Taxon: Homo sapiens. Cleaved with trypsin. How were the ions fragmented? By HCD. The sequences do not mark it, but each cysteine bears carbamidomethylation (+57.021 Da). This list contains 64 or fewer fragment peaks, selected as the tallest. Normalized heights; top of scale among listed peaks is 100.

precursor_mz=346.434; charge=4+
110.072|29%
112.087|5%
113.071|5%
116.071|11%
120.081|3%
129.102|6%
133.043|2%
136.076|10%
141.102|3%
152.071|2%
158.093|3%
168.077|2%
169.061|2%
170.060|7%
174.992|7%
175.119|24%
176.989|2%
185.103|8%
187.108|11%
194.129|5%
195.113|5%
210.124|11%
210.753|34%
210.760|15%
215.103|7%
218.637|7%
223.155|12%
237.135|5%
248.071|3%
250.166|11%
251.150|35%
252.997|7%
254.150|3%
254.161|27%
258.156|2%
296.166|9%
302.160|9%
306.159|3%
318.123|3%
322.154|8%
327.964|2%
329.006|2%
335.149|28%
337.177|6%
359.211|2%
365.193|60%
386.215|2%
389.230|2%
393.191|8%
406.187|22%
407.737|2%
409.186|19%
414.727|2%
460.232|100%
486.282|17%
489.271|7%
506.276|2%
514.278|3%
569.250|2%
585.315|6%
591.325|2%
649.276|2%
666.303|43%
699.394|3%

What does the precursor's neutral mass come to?
Applying (m/z − 1.00728) × 4 yields 1381.707 Da.

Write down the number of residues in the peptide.
The peptide is 11 residues long.

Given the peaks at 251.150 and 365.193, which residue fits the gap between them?
The match is asparagine (N): gap 114.043, residue mass 114.043.

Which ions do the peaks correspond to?
175.119 [y1 +R], 335.149 [y2 +C], 168.077 [y2^2+], 406.187 [y3 +A], 569.250 [y4 +Y], 666.303 [y5 +P], 460.232 [y7^2+ +PR], 251.150 [b2 +HL], 365.193 [b3 +N], 359.211 [b6^2+ +VPR], 407.737 [b7^2+ +P], 489.271 [b8^2+ +Y], 158.093 [y1-NH3], 318.123 [y2-NH3], 649.276 [y5-NH3], 223.155 [a2], 254.161 [int PR], 514.278 [int PRPY], 585.315 [int PRPYA], 110.072 [H immonium], 112.087 [R-NH3 immonium], 133.043 [C(cam) immonium], 136.076 [Y immonium]

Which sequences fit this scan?
HLNVPRPYACR
Estimated confidence: 0.99

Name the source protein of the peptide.
Zinc finger protein 644 (ZNF644, Q9H582), residues 441 to 451.

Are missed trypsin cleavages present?
Missed cleavages: none.

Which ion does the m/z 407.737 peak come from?
m/z 407.737 is assigned as b7^2+, that is, the first 7 residues (HLNVPRP), charge 2+.

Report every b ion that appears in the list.
b2, b3, b6, b7 and b8.